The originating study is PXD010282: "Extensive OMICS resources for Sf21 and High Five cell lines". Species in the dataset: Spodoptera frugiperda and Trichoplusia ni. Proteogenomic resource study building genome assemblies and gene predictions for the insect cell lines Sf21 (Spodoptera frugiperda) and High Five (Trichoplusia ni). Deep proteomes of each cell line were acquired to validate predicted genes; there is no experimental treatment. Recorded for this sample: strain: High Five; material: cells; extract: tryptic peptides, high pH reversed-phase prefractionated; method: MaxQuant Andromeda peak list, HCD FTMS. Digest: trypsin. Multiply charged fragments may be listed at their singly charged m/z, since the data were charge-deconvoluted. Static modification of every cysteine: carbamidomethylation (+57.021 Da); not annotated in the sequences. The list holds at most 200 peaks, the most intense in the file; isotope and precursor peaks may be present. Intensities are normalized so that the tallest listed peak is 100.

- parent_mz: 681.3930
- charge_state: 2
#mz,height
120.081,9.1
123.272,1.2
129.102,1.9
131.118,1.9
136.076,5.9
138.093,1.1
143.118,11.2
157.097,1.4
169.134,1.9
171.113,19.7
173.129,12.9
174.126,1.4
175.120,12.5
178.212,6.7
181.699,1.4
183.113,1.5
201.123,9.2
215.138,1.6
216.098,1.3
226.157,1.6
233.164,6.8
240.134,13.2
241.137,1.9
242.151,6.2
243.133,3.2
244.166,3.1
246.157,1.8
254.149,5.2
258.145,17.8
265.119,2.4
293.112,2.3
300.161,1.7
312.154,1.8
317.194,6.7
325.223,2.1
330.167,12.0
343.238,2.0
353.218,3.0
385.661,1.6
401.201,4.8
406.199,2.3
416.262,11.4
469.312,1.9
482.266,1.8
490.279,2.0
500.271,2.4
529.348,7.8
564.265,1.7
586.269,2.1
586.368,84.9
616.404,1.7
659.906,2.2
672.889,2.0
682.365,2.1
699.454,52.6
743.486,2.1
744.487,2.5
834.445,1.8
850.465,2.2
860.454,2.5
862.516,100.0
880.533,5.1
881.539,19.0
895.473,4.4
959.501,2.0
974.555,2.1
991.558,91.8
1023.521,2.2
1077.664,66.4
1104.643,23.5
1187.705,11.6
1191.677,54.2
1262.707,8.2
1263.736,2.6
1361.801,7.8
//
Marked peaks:
- 175.120: y1 +R
- 246.157: y2 +A
- 317.194: y3 +A
- 416.262: y4 +V
- 529.348: y5 +L
- 586.368: y6 +G
- 699.454: y7 +L
- 862.516: y8 +Y
- 991.558: y9 +E
- 1104.643: y10 +L
- 1191.677: y11 +S
- 1262.707: y12 +A
- 171.113: b2 +VA
- 258.145: b3 +S
- 500.271: b5 +LE
- 240.134: b3-H2O
- 353.218: b4-H2O
- 482.266: b5-H2O
- 143.118: a2
- 173.129: int(SL-CO)
- 183.113: int(SL-H2O)
- 201.123: int(SL)
- 215.138: int(LE-CO)
- 242.151: int(VAA)
- 243.133: int(LE)
- 265.119: int(EY-CO)
- 293.112: int(EY)
- 312.154: int(SLE-H2O)
- 330.167: int(SLE)
- 401.201: int(ASLE)
- 406.199: int(LEY)
- 136.076: imm(Y)
- 241.137: b3-H2O M+1
Interpretation: VASLEYLGLVAAR - almost certain, 99%
Mods: none
Calculated mass: 1360.7715 Da
Mass error: -0.0 ppm
Share of listed intensity explained: 74%
Observed mass: 1360.771 Da